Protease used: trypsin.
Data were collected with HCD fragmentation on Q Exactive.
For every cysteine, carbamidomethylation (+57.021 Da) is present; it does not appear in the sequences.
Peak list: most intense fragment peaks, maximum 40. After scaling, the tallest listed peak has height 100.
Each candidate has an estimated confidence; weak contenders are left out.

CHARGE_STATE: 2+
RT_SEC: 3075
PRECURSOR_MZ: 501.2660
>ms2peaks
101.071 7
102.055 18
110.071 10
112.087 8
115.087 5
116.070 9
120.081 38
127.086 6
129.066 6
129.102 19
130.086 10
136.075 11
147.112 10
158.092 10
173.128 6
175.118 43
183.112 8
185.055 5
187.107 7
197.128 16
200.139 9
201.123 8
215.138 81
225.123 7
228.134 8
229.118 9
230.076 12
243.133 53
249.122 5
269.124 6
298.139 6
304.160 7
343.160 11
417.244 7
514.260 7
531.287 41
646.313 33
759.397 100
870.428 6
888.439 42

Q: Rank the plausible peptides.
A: IELDNLER
Est. probability: 0.99

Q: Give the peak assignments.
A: 102.055 immonium E, 112.087 immonium R-NH3, 158.092 y1-NH3, 175.118 y1, 200.139 internal NL-CO, 201.123 internal LD-CO, 215.138 a2, 225.123 b2-H2O, 228.134 internal NL, 229.118 internal LD, 230.076 internal DN, 243.133 b2, 304.160 y2, 343.160 internal LDN, 417.244 y3, 514.260 y4-NH3, 531.287 y4, 646.313 y5, 759.397 y6, 870.428 y7-H2O, 888.439 y7

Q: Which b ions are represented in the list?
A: b2.

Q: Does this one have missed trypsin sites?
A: Zero.

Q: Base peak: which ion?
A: The peak at m/z 759.397 is the ion y6, which here means the last 6 residues (LDNLER), charge 1+.

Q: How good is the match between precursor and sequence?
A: Theoretical m/z = 501.2667, thus error = -1.5 ppm.